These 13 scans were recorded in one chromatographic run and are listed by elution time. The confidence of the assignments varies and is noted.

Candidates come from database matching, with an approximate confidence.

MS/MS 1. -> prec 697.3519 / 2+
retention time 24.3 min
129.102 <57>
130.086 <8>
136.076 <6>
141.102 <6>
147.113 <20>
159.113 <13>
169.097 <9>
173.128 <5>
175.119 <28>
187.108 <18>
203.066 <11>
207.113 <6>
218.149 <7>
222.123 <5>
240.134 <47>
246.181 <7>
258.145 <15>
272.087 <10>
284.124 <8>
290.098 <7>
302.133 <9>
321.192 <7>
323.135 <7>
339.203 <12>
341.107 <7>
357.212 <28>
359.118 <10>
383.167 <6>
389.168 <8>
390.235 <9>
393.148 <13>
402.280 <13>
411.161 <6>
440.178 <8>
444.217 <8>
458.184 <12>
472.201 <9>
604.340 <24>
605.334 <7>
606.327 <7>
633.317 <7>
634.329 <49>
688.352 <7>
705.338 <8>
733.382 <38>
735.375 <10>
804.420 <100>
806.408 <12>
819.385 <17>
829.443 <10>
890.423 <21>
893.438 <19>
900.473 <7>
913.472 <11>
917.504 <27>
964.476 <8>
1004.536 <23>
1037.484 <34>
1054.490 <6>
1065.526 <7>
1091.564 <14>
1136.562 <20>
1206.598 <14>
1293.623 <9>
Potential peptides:
1. VSDSSIAESDVKR picked at isotope +1 (99%)
PTMs: none
Molecular formula: C56H97N17O24
Order taken from the database: S9-D10, V11-K12
Peak labels: 175.119 [y1+], 402.280 [y3+], 604.340 [y5+], 733.382 [y6+], 804.420 [y7+], 917.504 [y8+], 1004.536 [y9+], 1091.564 [y10+], 1206.598 [y11+], 1293.623 [y12+], 187.108 [b2+], 302.133 [b3+], 389.168 [b4+], 900.473 [y8-NH3+], 169.097 [b2-H2O+], 284.124 [b3-H2O+], 458.184 [b5-H2O+], 159.113 [a2+], 272.087 [internal SDS-H2O], 290.098 [internal SDS]

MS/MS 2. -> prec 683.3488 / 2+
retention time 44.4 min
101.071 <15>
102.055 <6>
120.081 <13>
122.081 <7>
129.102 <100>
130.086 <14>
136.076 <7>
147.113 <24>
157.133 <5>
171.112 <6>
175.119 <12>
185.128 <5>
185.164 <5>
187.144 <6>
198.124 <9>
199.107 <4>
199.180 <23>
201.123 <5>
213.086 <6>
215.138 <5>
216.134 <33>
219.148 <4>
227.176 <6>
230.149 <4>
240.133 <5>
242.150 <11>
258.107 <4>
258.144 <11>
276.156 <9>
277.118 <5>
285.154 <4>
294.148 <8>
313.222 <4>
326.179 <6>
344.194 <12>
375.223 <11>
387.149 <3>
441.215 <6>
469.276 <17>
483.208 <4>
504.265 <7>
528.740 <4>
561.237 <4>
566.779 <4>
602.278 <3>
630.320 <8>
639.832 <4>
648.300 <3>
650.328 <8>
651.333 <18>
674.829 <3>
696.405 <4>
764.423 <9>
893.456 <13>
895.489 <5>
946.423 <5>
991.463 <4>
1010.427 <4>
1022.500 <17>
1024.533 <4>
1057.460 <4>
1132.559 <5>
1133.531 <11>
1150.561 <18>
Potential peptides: unassigned

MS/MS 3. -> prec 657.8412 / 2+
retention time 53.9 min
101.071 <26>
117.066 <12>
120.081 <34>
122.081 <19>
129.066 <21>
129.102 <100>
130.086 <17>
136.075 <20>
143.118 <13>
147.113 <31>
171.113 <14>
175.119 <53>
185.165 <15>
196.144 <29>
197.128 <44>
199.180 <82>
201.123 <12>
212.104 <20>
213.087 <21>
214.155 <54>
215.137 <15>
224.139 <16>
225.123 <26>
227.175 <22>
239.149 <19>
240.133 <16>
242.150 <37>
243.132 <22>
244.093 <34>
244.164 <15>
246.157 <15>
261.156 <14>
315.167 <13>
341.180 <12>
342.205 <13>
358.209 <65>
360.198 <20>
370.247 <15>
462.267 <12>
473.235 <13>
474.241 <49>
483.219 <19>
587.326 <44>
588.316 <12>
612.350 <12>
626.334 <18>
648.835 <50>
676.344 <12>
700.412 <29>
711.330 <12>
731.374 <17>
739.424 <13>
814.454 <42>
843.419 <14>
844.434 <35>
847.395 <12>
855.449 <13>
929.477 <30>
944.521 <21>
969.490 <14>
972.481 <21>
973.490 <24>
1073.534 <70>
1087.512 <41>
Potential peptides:
1. QLGSN(deam)NLLNNAR (98%)
PTMs: deamidation on N5
Molecular formula: C53H91N19O20
Error: -0.7 ppm
Order taken from the database: Q1-L2, G3-S4
Peak labels: 175.119 [y1+], 246.157 [y2+], 360.198 [y3+], 474.241 [y4+], 587.326 [y5+], 700.412 [y6+], 814.454 [y7+], 929.477 [y8+], 1073.534 [y10+], 242.150 [b2+], 224.139 [b2-H2O+], 225.123 [b2-NH3+], 483.219 [b5-H2O+], 711.330 [b7-NH3+], 101.071 [a1+], 214.155 [a2+], 648.835 [p-H2O++]

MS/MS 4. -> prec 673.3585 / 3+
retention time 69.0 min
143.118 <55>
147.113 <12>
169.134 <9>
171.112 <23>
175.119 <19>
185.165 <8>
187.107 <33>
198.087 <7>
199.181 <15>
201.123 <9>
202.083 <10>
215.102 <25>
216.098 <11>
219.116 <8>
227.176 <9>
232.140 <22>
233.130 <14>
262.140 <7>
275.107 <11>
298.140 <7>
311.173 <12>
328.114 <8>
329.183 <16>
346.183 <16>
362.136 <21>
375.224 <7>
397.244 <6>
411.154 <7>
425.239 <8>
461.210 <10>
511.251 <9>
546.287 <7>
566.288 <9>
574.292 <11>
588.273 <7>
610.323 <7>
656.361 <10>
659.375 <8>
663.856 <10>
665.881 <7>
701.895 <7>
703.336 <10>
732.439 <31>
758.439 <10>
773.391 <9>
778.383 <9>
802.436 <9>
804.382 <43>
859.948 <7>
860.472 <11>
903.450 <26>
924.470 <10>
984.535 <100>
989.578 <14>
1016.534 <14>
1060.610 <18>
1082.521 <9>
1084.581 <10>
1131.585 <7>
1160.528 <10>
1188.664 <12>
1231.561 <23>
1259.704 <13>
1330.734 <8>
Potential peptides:
1. AVEDTTAAAQAE(me)KPVFLSR (25%)
2. AVEDTTAAAQAEK(me)PVFLSR (20%)
3. AVEDTTAAAQAEKPVFLSR(me) (15%)
Same sequence; the site is what is uncertain.
Peak labels for the first candidate: 175.119 [y1+], 989.578 [y8+], 1060.610 [y9+], 1188.664 [y10+], 1259.704 [y11+], 1330.734 [y12+], 665.881 [y12++], 802.436 [y15++], 859.948 [y16++], 924.470 [y17++], 171.112 [b2+], 143.118 [a2+]

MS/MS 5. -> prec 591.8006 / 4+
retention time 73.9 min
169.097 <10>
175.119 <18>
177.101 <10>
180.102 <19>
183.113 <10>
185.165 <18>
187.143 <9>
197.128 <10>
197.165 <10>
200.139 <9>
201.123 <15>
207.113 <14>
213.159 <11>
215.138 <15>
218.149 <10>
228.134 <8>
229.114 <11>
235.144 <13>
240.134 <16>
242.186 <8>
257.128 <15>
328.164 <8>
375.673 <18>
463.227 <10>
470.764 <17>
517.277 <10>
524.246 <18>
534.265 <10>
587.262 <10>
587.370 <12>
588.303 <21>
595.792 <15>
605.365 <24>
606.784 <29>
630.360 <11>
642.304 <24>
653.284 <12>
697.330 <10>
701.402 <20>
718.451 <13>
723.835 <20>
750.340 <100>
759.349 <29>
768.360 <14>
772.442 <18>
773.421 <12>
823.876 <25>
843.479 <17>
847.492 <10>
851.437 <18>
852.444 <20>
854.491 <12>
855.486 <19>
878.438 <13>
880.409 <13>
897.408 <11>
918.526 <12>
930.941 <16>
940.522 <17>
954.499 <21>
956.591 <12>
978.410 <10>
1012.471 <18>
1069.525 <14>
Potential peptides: none found

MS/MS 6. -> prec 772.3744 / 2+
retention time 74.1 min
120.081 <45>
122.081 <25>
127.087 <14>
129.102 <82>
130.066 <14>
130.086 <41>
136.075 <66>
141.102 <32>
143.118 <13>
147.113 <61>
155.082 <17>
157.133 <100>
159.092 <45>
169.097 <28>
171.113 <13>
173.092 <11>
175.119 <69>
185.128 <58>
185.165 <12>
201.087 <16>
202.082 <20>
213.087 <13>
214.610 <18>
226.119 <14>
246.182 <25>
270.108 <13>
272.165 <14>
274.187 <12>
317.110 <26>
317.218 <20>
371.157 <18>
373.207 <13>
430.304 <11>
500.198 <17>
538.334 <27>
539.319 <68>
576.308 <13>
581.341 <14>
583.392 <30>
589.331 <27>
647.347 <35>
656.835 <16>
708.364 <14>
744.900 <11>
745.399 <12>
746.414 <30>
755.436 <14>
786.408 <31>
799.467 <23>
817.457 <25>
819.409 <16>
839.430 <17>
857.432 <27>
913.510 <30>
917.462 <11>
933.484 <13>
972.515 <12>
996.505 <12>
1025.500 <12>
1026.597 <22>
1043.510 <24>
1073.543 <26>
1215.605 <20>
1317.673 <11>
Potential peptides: unassigned

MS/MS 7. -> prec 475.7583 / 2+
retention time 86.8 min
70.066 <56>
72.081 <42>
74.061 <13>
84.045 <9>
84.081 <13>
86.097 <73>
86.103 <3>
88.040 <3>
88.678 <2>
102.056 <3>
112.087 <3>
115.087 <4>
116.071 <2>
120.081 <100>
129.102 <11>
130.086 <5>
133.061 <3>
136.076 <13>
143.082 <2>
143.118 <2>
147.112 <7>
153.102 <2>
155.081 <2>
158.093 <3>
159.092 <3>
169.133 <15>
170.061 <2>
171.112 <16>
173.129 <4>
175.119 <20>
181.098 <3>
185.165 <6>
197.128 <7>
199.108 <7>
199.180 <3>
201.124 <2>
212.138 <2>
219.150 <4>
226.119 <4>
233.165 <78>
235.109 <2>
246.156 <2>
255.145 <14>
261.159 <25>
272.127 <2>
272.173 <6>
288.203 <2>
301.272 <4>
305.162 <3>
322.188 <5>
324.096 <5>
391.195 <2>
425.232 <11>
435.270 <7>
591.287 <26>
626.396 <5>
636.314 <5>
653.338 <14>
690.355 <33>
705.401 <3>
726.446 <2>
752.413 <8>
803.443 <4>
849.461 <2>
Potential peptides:
1. TPVW(diox)LFR (75%)
Peak labels: 175.119 [y1+], 322.188 [y2+], 435.270 [y3+], 653.338 [y4+], 752.413 [y5+], 849.461 [y6+], 425.232 [y6++], 199.108 [b2+], 158.093 [y1-NH3+], 305.162 [y2-NH3+], 636.314 [y4-NH3+], 181.098 [b2-H2O+], 74.061 [a1+], 171.112 [a2+], 169.133 [internal PV-CO], 197.128 [internal PV], 233.165 [internal LF-CO], 261.159 [internal LF], 70.066 [P immonium], 72.081 [V immonium], 86.097 [L/I immonium], 112.087 [R-NH3 immonium], 120.081 [F immonium], 159.092 [W immonium]

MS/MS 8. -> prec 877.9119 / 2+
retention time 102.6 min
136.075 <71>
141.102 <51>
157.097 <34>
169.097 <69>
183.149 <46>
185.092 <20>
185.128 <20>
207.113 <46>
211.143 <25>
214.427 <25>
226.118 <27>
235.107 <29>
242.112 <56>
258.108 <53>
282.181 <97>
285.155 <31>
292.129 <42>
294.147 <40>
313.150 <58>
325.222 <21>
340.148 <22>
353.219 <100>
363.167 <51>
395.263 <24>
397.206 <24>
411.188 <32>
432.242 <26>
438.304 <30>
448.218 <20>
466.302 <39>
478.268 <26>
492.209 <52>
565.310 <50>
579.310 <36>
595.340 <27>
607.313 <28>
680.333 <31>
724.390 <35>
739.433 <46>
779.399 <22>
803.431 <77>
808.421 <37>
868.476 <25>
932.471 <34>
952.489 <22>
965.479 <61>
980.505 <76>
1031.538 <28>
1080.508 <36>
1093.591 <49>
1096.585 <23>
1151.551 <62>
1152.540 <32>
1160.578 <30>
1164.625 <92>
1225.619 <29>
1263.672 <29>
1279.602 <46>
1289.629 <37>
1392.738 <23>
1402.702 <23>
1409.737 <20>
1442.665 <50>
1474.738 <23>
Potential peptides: unknown

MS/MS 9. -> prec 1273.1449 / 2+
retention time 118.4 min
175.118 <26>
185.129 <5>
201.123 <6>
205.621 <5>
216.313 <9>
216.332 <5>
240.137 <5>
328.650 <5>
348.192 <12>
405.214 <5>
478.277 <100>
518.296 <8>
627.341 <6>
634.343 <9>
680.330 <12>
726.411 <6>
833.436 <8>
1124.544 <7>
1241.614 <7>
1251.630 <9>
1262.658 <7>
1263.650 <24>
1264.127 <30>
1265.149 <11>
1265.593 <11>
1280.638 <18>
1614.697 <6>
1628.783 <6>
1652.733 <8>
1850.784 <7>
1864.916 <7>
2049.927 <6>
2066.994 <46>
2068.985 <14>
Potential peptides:
1. KAQLGEVFEFDRTTLESDGVFR picked at isotope +1 (90%)
PTMs: none
Molecular formula: C113H174N30O37
Order taken from the database: K1-E6, F8-D11, T13-E16, S17-D18, G19-F21
Peak labels: 175.118 [y1+], 478.277 [y4+], 680.330 [y6+], 1124.544 [y10+], 1280.638 [y11+], 627.341 [b6+], 726.411 [b7+], 1864.916 [b16+], 2066.994 [b18+], 1262.658 [y11-H2O+], 2049.927 [b18-NH3+], 1263.650 [p-H2O++], 1264.127 [p-NH3++]

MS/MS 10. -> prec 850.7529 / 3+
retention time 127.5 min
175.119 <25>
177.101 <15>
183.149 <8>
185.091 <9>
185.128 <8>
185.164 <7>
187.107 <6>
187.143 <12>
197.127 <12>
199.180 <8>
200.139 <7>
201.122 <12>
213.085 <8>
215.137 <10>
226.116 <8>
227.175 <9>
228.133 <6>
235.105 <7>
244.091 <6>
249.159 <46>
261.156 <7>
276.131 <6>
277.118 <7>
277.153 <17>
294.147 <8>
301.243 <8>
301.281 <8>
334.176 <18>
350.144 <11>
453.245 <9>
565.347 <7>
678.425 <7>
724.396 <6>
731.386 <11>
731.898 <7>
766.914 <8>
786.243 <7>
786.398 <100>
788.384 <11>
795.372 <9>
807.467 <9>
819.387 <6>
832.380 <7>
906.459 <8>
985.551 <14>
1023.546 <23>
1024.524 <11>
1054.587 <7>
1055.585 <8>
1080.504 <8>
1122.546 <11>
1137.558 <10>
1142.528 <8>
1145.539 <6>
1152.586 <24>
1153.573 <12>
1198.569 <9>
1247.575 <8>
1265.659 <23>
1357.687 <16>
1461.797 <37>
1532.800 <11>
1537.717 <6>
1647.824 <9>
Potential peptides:
1. LYGFEEYDAPVLESEELYVRK picked at isotope +1 (99%)
PTMs: none
Molecular formula: C118H173N25O38
Order taken from the database: L1-Y2, F4-D8, P10-V11, S14-E15, Y18-K21
Peak labels: 565.347 [y4+], 678.425 [y5+], 807.467 [y6+], 1023.546 [y8+], 1152.586 [y9+], 1265.659 [y10+], 1461.797 [y12+], 766.914 [y13++], 277.153 [b2+], 334.176 [b3+], 249.159 [a2+]

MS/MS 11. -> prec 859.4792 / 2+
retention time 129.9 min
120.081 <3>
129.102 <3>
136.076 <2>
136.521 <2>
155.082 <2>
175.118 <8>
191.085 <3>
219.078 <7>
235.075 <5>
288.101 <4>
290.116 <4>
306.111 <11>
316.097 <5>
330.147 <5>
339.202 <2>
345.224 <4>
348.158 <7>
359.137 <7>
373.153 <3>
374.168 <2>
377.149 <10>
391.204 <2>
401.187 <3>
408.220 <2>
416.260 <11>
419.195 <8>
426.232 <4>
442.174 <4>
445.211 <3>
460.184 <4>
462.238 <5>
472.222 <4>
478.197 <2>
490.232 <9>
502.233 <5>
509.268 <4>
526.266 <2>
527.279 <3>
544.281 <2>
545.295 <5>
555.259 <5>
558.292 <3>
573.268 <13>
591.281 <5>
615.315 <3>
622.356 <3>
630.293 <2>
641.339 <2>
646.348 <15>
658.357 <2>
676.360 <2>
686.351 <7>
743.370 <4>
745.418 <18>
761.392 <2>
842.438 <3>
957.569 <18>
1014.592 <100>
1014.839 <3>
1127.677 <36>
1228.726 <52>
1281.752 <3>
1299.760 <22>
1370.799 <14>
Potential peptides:
1. LSM(ox)AATLGVIVTE(me)GGIR (40%)
Peak labels: 175.118 [y1+], 345.224 [y3+], 646.348 [y6+], 745.418 [y7+], 957.569 [y9+], 1014.592 [y10+], 1127.677 [y11+], 1228.726 [y12+], 1299.760 [y13+], 1370.799 [y14+], 348.158 [b3+], 419.195 [b4+], 490.232 [b5+], 591.281 [b6+], 761.392 [b8+], 1281.752 [y13-H2O+], 330.147 [b3-H2O+], 401.187 [b4-H2O+], 426.232 [b5-CH4SO+], 472.222 [b5-H2O+], 527.279 [b6-CH4SO+], 573.268 [b6-H2O+], 686.351 [b7-H2O+], 743.370 [b8-H2O+], 842.438 [b9-H2O+], 462.238 [a5+], 191.085 [internal M(ox)A-CO], 219.078 [internal M(ox)A], 235.075 [internal SM(ox)], 288.101 [internal SM(ox)A-H2O], 290.116 [internal M(ox)AA], 306.111 [internal SM(ox)A], 377.149 [internal SM(ox)AA]

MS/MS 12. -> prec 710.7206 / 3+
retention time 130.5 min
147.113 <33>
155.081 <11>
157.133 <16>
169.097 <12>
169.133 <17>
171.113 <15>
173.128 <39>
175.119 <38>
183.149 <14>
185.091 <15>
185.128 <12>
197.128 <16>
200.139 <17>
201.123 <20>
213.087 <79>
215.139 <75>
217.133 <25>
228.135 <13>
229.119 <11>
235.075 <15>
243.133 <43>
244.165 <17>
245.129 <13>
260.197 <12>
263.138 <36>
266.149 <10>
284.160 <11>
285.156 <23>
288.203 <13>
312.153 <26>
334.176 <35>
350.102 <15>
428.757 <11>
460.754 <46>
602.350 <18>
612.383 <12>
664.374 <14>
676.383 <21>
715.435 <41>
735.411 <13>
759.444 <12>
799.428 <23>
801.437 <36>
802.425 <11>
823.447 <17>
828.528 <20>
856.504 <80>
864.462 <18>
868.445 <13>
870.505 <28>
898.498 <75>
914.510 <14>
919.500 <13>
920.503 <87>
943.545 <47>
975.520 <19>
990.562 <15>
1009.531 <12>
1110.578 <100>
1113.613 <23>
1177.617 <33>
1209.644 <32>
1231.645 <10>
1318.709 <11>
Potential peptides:
1. LESLREAVPDVPFQM(ox)LLR picked at isotope +1 (99%)
PTMs: oxidation on M15
Molecular formula: C95H157N25O28S
Order taken from the database: L1-E2, S3-A7, P9-D10, Q14-L16
Peak labels: 175.119 [y1+], 288.203 [y2+], 676.383 [y5+], 823.447 [y6+], 920.503 [y7+], 460.754 [y7++], 1231.645 [y10+], 243.133 [b2+], 799.428 [b7+], 898.498 [b8+], 1110.578 [b10+], 1209.644 [b11+], 266.149 [y4-NH3++], 612.383 [y5-CH4SO+], 856.504 [y7-CH4SO+], 428.757 [y7-CH4SO++], 312.153 [b3-H2O+], 215.139 [a2+], 870.505 [a8+]

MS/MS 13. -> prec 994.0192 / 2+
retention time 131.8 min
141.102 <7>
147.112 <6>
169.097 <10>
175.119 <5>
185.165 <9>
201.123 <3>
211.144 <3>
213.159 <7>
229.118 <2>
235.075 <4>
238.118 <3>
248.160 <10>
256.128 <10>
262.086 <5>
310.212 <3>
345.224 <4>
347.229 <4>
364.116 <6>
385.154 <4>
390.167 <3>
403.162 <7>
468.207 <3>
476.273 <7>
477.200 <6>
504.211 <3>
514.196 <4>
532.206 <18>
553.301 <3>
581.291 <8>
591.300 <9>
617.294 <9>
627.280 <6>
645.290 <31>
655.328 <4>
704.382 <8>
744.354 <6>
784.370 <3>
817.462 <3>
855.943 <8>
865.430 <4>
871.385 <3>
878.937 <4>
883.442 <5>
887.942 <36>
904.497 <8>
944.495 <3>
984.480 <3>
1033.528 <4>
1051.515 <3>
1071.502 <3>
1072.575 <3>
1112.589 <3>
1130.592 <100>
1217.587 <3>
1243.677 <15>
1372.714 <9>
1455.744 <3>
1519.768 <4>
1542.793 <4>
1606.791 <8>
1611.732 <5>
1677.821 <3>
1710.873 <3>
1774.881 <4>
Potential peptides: no reliable match

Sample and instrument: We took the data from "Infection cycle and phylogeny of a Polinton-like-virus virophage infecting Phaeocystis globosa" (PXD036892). The study isolates and characterises a virophage (PgVV-14T) that co-infects the alga Phaeocystis globosa together with the giant virus PgV-14T. Proteomics was done on purified viral particles, a virophage-only lysate, and infected versus control cells at early, middle and late infection (4, 6 and 8 h). Proteolysis was carried out with trypsin. The peptide ions were fragmented by HCD.